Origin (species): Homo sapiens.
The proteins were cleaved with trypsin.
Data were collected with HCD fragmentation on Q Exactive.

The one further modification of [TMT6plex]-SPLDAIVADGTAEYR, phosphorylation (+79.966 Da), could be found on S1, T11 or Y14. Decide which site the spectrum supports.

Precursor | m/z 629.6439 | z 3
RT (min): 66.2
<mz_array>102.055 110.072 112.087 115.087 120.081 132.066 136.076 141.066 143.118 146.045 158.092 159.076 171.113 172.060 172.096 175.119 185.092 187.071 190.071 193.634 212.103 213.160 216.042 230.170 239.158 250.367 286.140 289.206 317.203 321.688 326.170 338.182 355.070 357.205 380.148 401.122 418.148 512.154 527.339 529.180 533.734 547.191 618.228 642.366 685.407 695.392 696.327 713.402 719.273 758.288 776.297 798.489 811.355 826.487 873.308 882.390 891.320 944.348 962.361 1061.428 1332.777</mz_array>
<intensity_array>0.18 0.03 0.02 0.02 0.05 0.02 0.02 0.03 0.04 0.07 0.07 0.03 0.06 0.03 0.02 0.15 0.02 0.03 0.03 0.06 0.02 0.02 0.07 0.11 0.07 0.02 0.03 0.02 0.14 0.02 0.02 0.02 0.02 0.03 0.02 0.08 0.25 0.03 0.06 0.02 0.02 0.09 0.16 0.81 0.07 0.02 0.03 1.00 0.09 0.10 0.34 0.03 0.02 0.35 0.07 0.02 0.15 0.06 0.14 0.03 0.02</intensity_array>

The position is Y14, as in [TMT6plex]-SPLDAIVADGTAEY[Phospho]R. ion(s): y2 at 418.148, y3 at 547.191 and y4 at 618.228 | fits: Y14 | does not fit: T11. Checked against b4 at 642.366, b5 at 713.402 and b6 at 826.487: Y14 fits, no fit for S1.

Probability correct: 99%
Ion assignments:
imm(E)	102.06
imm(R-NH3)	112.09
imm(Y)	136.08
internal GT-H2O	141.07
internal VA-CO	143.12
y1-NH3	158.09
internal GT	159.08
internal VA	171.11
y1	175.12
internal DA	187.07
internal IV	213.16
imm(Y(ph))	216.04
whole tag	230.17
internal VAD	286.14
a1	289.21
b1	317.20
internal PLD	326.17
y2-NH3	401.12
y2	418.15
b3	527.34
y3-H2O	529.18
y3	547.19
y4	618.23
b4	642.37
a5	685.41
b5-H2O	695.39
b5	713.40
y5	719.27
y6-H2O	758.29
y6	776.30
a6	798.49
b6	826.49
y7-H2O	873.31
y7	891.32
y8-H2O	944.35
y8	962.36
y9	1061.43